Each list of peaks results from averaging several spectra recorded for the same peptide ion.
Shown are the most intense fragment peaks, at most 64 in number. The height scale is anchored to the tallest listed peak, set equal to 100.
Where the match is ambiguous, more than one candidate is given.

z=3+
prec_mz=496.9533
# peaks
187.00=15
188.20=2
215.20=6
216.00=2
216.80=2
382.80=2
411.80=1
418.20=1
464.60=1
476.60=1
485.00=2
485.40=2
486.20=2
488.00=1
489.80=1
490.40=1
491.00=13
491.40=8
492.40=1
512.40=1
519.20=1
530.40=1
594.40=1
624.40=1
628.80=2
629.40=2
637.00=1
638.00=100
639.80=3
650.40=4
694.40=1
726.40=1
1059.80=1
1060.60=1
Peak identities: 650.40 y6+, 638.00 y12++, 215.20 b2+, 628.80 y12-H2O++, 187.00 a2+, 491.00 parent-H2O+++
Proposed peptides:
#1 TISKPQALMTVATK	confident, 99%
Modifications: none
Molecular formula: C65H117N17O20S
Protein match: Piwi-like protein 1 (piwil1, Q8UVX0)
Residues the ladder does not order: T1-I2, S3-L8, M9-K14

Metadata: This sample is of Danio rerio origin. Precursor fragmentation: CID. Fragments were measured at unit resolution, so match them within 0.5 m/z.